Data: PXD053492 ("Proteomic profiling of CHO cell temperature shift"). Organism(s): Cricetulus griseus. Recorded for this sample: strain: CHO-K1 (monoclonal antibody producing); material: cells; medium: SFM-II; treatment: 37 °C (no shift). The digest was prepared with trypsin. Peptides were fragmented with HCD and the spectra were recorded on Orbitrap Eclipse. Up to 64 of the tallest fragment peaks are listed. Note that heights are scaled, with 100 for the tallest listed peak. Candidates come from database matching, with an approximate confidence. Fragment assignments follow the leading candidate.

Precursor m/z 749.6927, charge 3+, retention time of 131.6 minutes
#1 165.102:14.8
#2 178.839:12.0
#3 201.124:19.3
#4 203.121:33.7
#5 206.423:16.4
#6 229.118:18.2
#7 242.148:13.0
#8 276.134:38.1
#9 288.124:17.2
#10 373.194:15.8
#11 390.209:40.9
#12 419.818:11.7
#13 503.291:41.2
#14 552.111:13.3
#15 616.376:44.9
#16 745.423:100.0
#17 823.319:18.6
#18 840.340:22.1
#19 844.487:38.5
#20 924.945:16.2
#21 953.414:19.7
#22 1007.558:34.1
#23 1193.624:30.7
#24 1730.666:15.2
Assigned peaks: y3 +TNR at 390.209 | y4 +L at 503.291 | y5 +L at 616.376 | y6 +E at 745.423 | y7 +V at 844.487 | y8 +Y at 1007.558 | y10 +GE at 1193.624 | b2 +FQ at 276.134 | b7 at 840.340 | b8 +I at 953.414 | b7-NH3 at 823.319 | internal-VE-CO at 201.124 | internal-VE at 229.118
Sequences that fit:
#1 FQMFDGNITGEYVELLTNR - 0.99
Modifications: none | Calculated mass: 2246.0678 Da | Precursor mass error: -5.1 ppm | Intensity explained: 72% | Bond coverage: 10 of 18 | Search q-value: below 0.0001 | Precursor neutral mass: 2246.056 Da | Order not shown by the fragments: F1-Q2, M3-N7, G10-E11, T17-R19